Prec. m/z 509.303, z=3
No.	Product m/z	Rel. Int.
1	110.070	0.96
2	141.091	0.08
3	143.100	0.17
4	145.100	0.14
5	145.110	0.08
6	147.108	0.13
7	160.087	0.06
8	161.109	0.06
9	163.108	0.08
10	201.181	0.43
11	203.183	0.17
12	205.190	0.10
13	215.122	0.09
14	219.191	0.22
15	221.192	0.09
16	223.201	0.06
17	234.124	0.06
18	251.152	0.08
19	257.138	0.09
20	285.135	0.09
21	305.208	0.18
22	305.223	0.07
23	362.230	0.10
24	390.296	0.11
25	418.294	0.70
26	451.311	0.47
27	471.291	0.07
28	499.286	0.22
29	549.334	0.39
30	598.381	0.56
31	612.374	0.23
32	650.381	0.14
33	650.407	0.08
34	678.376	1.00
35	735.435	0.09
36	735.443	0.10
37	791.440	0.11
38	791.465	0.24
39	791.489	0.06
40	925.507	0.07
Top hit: (+304.21)-LMELHFK(+304.21) - firm
Modified residues: an iTRAQ 8-plex tag on the N-terminus and an iTRAQ 8-plex tag on K7
Calculated mass: 1524.8948 Da
Explained intensity: 59%
Bond coverage: 6 of 6
From protein: Beta-catenin-like protein 1 (Ctnnbl1, Q9CWL8)
Organism: Mus musculus
Neutral mass: 1524.887 Da
Residues whose order the peaks leave open: none
Fragment assignments: 451.311 [y_1], 598.381 [y_2], 735.443 [y_3], 418.294 [b_1], 549.334 [b_2], 678.376 [b_3], 791.465 [b_4], 390.296 [a_1], 650.381 [a_3], 257.138 [int. HF-CO], 285.135 [int. HF], 110.070 [Imm-H]

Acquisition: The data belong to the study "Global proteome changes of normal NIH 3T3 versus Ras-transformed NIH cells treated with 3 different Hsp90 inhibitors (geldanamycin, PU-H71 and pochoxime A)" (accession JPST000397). Sampled organism(s): Mus musculus. Sample conditions: material: cultured fibroblast cells; time: 24 h treatment; medium: DMEM with 10% fetal bovine serum; mixed in run: normal NIH-3T3 and Ras-transformed NIH-3T3 cells treated with vehicle (DMSO), geldanamycin, PU-H71 or pochoxime A. Protein digestion was performed with trypsin. Analysis was carried out on TripleTOF 5600.